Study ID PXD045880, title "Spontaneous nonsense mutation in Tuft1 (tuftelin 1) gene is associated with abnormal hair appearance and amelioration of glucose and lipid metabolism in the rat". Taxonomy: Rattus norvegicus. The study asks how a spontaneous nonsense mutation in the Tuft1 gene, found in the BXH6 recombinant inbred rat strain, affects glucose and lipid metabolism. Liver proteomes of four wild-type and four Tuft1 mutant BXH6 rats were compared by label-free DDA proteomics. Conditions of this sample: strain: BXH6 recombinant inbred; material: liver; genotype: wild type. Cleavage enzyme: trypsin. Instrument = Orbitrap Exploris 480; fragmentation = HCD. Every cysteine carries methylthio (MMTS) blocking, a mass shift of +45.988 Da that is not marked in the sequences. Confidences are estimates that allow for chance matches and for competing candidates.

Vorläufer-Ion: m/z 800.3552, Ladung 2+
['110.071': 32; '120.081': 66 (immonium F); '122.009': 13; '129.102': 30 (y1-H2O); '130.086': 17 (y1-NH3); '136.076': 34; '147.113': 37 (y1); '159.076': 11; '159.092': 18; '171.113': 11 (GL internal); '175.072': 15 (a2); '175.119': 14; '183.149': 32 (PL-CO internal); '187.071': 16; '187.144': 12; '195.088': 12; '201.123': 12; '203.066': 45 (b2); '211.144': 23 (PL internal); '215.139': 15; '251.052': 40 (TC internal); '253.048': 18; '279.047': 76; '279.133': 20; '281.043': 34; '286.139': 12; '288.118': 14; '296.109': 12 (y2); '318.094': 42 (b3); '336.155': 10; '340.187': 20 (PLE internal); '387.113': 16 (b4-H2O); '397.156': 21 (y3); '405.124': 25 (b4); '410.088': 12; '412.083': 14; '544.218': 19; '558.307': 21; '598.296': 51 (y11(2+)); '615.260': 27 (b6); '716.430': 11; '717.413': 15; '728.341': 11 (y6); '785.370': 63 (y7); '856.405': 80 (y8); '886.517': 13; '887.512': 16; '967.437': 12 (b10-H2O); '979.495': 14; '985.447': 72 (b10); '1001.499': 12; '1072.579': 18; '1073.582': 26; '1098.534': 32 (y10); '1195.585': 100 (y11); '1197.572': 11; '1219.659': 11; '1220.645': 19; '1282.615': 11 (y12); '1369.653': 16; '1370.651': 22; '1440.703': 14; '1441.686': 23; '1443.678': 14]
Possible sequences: {"SDDSPLEAGLAFTCK": "99%"}
Mods: only the fixed ones
Molecular formula: C67H106N16O25S2
Mass error: +0.1 ppm
Matched intensity: 57%
Bonds covered: 12 of 14
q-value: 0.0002
Protein match: Sarcosine dehydrogenase, mitochondrial (Sardh, Q64380)
Location: 787-801
Residues the ladder does not order: S1-D2, A11-F12